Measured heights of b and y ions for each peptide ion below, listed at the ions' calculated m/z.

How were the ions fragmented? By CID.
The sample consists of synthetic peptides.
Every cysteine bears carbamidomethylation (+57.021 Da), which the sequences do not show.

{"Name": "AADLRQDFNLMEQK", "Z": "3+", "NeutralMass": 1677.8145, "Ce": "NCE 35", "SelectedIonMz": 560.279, "ions": [[258.108, 7.0, "b3"], [275.171, 4.0, "y2"], [324.673, 2.0, "y5 2+"], [371.193, 2.0, "b4"], [381.694, 4.0, "y6 2+"], [385.693, 8.0, "b7 2+"], [404.214, 9.0, "y3"], [455.229, 7.0, "y7 2+"], [459.227, 26.0, "b8 2+"], [512.742, 1.0, "y8 2+"], [516.249, 29.0, "b9 2+"], [527.294, 4.0, "b5"], [535.254, 47.0, "y4"], [572.791, 20.0, "b10 2+"], [638.311, 8.0, "b11 2+"], [648.339, 22.0, "y5"], [655.352, 12.0, "b6"], [702.832, 11.0, "b12 2+"], [711.364, 15.0, "y11 2+"], [762.381, 29.0, "y6"], [766.862, 3.0, "b13 2+"], [768.877, 100.0, "y12 2+"], [770.379, 29.0, "b7"], [804.396, 8.0, "y13 2+"], [909.450, 3.0, "y7"], [917.448, 5.0, "b8"], [1031.490, 4.0, "b9"]]}

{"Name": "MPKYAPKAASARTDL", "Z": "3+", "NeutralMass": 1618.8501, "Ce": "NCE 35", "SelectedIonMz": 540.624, "ions": [[229.101, 3.0, "b2"], [331.677, 1.0, "y6 2+"], [344.678, 2.0, "b6 2+"], [357.195, 4.0, "b3"], [367.196, 2.0, "y7 2+"], [402.714, 2.0, "y8 2+"], [408.725, 18.0, "b7 2+"], [444.244, 18.0, "b8 2+"], [466.762, 4.0, "y9 2+"], [479.763, 9.0, "b9 2+"], [504.278, 5.0, "y4"], [515.288, 16.0, "y10 2+"], [520.259, 5.0, "b4"], [523.279, 8.0, "b10 2+"], [550.807, 5.0, "y11 2+"], [575.315, 7.0, "y5"], [591.296, 6.0, "b5"], [632.338, 26.0, "y12 2+"], [636.848, 10.0, "b12 2+"], [662.347, 25.0, "y6"], [687.372, 5.0, "b13 2+"], [688.349, 5.0, "b6"], [696.386, 40.0, "y13 2+"], [733.384, 27.0, "y7"], [744.885, 100.0, "b14 2+"], [804.421, 29.0, "y8"], [816.444, 7.0, "b7"], [1029.569, 2.0, "y10"]]}

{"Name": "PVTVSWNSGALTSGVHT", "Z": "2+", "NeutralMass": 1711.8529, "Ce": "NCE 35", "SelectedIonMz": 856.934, "ions": [[257.124, 3.0, "y2"], [298.176, 6.0, "b3"], [356.193, 1.0, "y3"], [393.211, 2.0, "y8 2+"], [397.245, 10.0, "b4"], [413.214, 9.0, "y4"], [484.277, 8.0, "b5"], [500.246, 14.0, "y5"], [522.259, 2.0, "y11 2+"], [601.294, 30.0, "y6"], [615.299, 1.0, "y12 2+"], [658.815, 8.0, "y13 2+"], [670.356, 9.0, "b6"], [708.349, 3.0, "y14 2+"], [714.378, 22.0, "y7"], [758.873, 16.0, "y15 2+"], [784.399, 11.0, "b7"], [785.415, 17.0, "y8"], [797.405, 100.0, "b16 2+"], [808.407, 13.0, "y16 2+"], [842.437, 27.0, "y9"], [871.431, 5.0, "b8"], [928.452, 2.0, "b9"], [929.469, 36.0, "y10"], [999.489, 8.0, "b10"], [1043.512, 55.0, "y11"], [1112.573, 15.0, "b11"], [1213.621, 8.0, "b12"], [1229.591, 40.0, "y12"], [1300.653, 7.0, "b13"], [1316.623, 56.0, "y13"], [1415.691, 14.0, "y14"], [1456.743, 6.0, "b15"], [1516.739, 12.0, "y15"]]}

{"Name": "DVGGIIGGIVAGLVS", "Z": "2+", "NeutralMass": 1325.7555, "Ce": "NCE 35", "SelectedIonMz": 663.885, "ions": [[205.118, 8.7, "y2"], [329.146, 4.3, "b4"], [375.224, 8.7, "y4"], [442.230, 34.8, "b5"], [446.261, 30.4, "y5"], [545.329, 39.1, "y6"], [555.314, 43.5, "b6"], [715.435, 8.7, "y8"], [772.456, 39.1, "y9"], [782.441, 39.1, "b9"], [881.509, 34.8, "b10"], [885.540, 30.4, "y10"], [952.546, 34.8, "b11"], [1009.568, 13.0, "b12"], [1122.652, 100.0, "b13"]]}

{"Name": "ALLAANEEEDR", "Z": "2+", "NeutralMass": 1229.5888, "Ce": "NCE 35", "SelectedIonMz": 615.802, "ions": [[175.119, 1.0, "y1"], [185.128, 6.0, "b2"], [290.146, 6.0, "y2"], [298.213, 23.0, "b3"], [339.140, 3.0, "y5 2+"], [369.250, 19.0, "b4"], [419.188, 11.0, "y3"], [431.680, 2.0, "y7 2+"], [440.287, 19.0, "b5"], [467.199, 3.0, "y8 2+"], [523.741, 100.0, "y9 2+"], [548.231, 22.0, "y4"], [554.330, 5.0, "b6"], [580.283, 7.0, "y10 2+"], [677.274, 17.0, "y5"], [683.372, 7.0, "b7"], [791.317, 55.0, "y6"], [812.415, 5.0, "b8"], [862.354, 71.0, "y7"], [933.391, 69.0, "y8"], [941.457, 5.0, "b9"], [1046.475, 22.0, "y9"], [1056.484, 3.0, "b10"]]}

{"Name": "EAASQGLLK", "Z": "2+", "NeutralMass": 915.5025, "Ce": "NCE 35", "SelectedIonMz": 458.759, "ions": [[147.113, 28.0, "y1"], [201.087, 4.0, "b2"], [260.197, 48.0, "y2"], [272.124, 2.0, "b3"], [323.200, 16.0, "y6 2+"], [359.156, 45.0, "b4"], [373.281, 6.0, "y3"], [394.237, 1.0, "y8 2+"], [430.302, 100.0, "y4"], [558.361, 42.0, "y5"], [645.393, 44.0, "y6"], [657.320, 1.0, "b7"], [716.430, 22.0, "y7"], [770.404, 3.0, "b8"]]}